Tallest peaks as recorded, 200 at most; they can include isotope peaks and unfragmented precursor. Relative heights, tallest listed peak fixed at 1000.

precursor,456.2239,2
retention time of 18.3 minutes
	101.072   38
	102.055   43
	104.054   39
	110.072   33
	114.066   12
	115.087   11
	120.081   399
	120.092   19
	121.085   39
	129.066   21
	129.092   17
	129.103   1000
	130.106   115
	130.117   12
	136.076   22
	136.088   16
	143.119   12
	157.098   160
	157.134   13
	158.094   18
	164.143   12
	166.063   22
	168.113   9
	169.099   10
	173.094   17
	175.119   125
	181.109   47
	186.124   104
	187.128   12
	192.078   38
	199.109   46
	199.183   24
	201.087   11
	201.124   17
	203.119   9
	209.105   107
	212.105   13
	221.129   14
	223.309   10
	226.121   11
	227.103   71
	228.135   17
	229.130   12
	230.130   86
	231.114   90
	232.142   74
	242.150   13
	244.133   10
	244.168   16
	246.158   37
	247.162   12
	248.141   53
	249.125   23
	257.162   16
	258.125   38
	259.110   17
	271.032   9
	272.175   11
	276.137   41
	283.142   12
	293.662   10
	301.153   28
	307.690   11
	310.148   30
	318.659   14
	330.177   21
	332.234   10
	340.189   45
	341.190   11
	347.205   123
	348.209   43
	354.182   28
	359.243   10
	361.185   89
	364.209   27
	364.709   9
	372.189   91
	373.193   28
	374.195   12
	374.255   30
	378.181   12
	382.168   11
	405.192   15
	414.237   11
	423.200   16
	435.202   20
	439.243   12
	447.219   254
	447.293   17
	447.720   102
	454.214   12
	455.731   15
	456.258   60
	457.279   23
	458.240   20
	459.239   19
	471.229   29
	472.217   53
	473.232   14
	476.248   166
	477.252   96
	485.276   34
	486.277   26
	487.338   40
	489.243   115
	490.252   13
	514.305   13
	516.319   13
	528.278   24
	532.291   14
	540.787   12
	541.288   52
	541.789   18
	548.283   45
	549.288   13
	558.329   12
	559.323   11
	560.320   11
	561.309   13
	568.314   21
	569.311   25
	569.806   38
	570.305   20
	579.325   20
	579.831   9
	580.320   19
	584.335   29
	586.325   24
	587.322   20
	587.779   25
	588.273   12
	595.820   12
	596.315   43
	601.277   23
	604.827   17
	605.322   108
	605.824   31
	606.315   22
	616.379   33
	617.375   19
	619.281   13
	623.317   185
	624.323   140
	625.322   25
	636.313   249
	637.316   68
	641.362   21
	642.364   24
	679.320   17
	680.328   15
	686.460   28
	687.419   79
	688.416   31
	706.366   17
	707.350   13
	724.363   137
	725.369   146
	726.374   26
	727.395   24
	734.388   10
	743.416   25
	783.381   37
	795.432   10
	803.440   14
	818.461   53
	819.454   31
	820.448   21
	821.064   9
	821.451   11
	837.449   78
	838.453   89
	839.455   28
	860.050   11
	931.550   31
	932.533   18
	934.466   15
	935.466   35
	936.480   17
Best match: QFFQEGR (99%)
Calculated mass: 910.4297 Da
Error: +3.9 ppm
Share of listed intensity explained: 25%
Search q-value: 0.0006
Measured neutral mass: 910.433 Da
Order not fixed by the main ion series: none
Annotation: 120.08 [immonium F] | 447.22 [precursor-H2O++] | 636.31 [y5] | 175.12 [y1] | 489.24 [y4] | 447.72 [precursor-H2O++ iso1] | 361.19 [y3] | 232.14 [y2] | 637.32 [y5 iso1] | 248.14 [a2] | 472.22 [y4-NH3] | 102.06 [immonium E] | 276.14 [b2] | 121.09 [immonium F iso1] | 258.13 [b2-H2O] | 101.07 [a1] | 783.38 [y6] | 310.15 [y5-NH3++] | 471.23 [y4-H2O] | 158.09 [y1-NH3] | 259.11 [b2-NH3] | 423.20 [b3] | 405.19 [b3-H2O] | 318.66 [y5++] | 619.28 [y5-NH3]

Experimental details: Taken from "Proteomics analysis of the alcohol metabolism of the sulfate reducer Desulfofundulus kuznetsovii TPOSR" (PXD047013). This one is from Desulfofundulus sp. TPOSR. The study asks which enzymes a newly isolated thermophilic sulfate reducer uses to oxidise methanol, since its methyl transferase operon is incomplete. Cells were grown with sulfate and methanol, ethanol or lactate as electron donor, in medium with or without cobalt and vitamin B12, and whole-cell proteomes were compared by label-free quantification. The sample: strain: TPOSR (DSM 110707); genome: GCF_011393055.1; material: cells; treatment: lactate (20 mM) as electron donor; time: mid-exponential phase. Cleavage enzyme: trypsin. Fragmentation: HCD; instrument: Orbitrap Exploris 480.